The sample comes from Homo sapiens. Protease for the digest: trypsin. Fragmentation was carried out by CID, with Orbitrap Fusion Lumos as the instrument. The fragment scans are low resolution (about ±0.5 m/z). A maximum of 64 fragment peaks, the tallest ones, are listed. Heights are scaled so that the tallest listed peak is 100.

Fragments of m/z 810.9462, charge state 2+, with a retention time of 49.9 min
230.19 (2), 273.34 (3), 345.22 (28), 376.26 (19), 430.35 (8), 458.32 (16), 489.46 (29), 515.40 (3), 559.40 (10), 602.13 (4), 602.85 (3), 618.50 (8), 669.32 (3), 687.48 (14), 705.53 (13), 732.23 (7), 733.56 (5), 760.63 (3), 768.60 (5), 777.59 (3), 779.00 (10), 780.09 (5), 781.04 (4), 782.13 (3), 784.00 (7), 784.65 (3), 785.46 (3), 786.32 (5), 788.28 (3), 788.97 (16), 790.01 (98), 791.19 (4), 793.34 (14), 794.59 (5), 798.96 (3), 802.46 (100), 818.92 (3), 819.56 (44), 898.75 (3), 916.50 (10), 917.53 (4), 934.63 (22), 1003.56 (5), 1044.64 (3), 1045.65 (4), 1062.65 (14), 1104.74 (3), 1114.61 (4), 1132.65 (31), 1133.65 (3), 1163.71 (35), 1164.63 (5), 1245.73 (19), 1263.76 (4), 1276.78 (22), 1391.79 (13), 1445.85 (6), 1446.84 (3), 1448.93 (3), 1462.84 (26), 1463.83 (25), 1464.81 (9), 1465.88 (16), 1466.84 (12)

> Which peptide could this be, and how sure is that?
1. (+229.16)-DITQDNSELK(+229.16) - 99%

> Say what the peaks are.
345.22 [b1+], 376.26 [y1+], 430.35 [a2+], 458.32 [b2+], 489.46 [y2+], 559.40 [b3+], 618.50 [y3+], 669.32 [b4-H2O+], 687.48 [b4+], 705.53 [y4+], 819.56 [y5+], 916.50 [b6+], 934.63 [y6+], 1003.56 [b7+], 1044.64 [y7-H2O+], 1045.65 [y7-NH3+], 1062.65 [y7+], 1114.61 [b8-H2O+], 1132.65 [b8+], 1133.65 [b8+ isotope], 1163.71 [y8+], 1164.63 [y8+ isotope], 1245.73 [b9+], 1276.78 [y9+]

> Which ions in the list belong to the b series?
b1, b2, b3, b4, b6, b7, b8 and b9.

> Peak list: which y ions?
y1, y2, y3, y4, y5, y6, y7, y8 and y9.